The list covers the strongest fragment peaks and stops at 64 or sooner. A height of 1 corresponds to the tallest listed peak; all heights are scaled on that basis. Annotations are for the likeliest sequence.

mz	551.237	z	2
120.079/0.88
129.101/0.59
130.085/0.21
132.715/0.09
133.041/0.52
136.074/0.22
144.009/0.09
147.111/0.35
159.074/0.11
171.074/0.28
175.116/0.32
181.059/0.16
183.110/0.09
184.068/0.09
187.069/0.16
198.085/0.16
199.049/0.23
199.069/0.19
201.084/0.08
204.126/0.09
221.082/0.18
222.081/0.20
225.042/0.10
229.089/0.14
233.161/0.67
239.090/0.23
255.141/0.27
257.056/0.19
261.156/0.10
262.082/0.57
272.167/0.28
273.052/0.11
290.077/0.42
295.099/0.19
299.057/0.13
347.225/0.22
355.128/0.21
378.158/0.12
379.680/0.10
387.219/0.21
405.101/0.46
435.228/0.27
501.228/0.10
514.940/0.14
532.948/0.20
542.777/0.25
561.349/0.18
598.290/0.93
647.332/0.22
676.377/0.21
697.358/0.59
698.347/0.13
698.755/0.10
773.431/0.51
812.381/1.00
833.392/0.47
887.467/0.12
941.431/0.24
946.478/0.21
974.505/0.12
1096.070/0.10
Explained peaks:
y6 812.381
y4 598.290
y5 697.358
a2 262.082
a1 133.041
b3 405.101
b2 290.077
y1 175.116
y2 272.167
y2-NH3 255.141
y3 435.228
y7 941.431
Imm-Y 136.074
int. DVY 378.158
Candidates, best first:
1. C[Carbamidomethyl]EDVYYPR | confident, 99%
Elemental formula: C48H68N12O16S
Explained intensity: 39%
Bond coverage: 7 of 7
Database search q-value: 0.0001
Stretches of unproven order: none
Looks chimeric with: QSNPDTLSLK, 2+, precursor 551.79. Ions: y1 147.111, y3 347.225, y5 561.349, y6 676.377, y7 773.431, y8 887.467, y9 974.505

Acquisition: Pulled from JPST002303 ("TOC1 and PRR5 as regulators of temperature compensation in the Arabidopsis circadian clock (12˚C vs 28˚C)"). The sample derives from Arabidopsis thaliana. Protease used: trypsin. The peptide ions were fragmented by HCD; the mass spectrometer was Orbitrap Exploris 480.